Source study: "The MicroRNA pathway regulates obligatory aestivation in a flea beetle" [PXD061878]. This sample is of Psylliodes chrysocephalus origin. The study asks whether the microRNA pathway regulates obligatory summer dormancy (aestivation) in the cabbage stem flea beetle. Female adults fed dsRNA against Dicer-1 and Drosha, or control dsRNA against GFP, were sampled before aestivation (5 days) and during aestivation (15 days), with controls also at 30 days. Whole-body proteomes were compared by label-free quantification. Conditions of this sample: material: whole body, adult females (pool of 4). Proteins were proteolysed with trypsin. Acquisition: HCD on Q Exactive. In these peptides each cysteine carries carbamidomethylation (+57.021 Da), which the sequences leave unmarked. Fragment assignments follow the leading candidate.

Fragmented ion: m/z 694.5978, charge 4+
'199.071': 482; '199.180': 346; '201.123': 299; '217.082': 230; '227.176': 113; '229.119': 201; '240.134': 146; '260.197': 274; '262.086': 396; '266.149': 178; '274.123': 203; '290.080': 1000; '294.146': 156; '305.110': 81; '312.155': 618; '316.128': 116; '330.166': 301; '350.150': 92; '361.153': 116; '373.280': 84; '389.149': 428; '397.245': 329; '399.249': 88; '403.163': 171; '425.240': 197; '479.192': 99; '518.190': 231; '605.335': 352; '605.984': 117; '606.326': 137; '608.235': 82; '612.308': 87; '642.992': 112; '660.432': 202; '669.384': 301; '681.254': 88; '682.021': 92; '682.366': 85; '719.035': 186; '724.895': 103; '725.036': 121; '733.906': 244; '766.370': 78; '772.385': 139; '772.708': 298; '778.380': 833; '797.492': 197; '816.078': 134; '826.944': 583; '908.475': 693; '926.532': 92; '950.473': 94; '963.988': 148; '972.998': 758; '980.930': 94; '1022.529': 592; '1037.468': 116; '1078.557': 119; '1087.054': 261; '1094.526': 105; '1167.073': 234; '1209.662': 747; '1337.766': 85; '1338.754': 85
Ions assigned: 290.080 = internal-CE, 778.380 = y18³⁺, 972.998 = y15²⁺, 1209.662 = y10, 908.475 = y14²⁺, 312.155 = b3-H2O, 1022.529 = y16²⁺, 826.944 = y13²⁺, 199.071 = b2-H2O, 389.149 = internal-CEV, 262.086 = internal-CE-CO, 605.335 = y10²⁺, 199.180 = internal-LI-CO, 330.166 = b3, 669.384 = y11²⁺, 201.123 = internal-SL, 260.197 = y2, 1087.054 = y17²⁺, 733.906 = y12²⁺, 1167.073 = y18²⁺, 518.190 = internal-CEVE, 217.082 = b2, 274.123 = internal-IC, 660.432 = y6, 229.119 = internal-EV, 425.240 = b4-H2O, 797.492 = y7, 403.163 = internal-ICE, 963.988 = y15-H2O²⁺, 816.078 = y19³⁺, 725.036 = y17³⁺, 605.984 = y14³⁺, 316.128 = internal-WE, 227.176 = internal-LI, 724.895 = y12-H2O²⁺, 479.192 = internal-EYW, 350.150 = internal-YW, 926.532 = y8, 682.021 = y16³⁺, 399.249 = y7²⁺, 612.308 = y19⁴⁺, 1337.766 = y11, 373.280 = y3, 608.235 = internal-EYWE
Matches:
  ESLICEVEYWEKPWEHSSLIIK	0.99
Mods: only the fixed ones; Chemical formula: C128H191N29O38S; Cleavages seen: 16 of 21; Protein: Cysteine proteinase (PSYICH_LOCUS10992, A0A9P0D6J4); Location: 232-253; Neutral mass: 2774.362 Da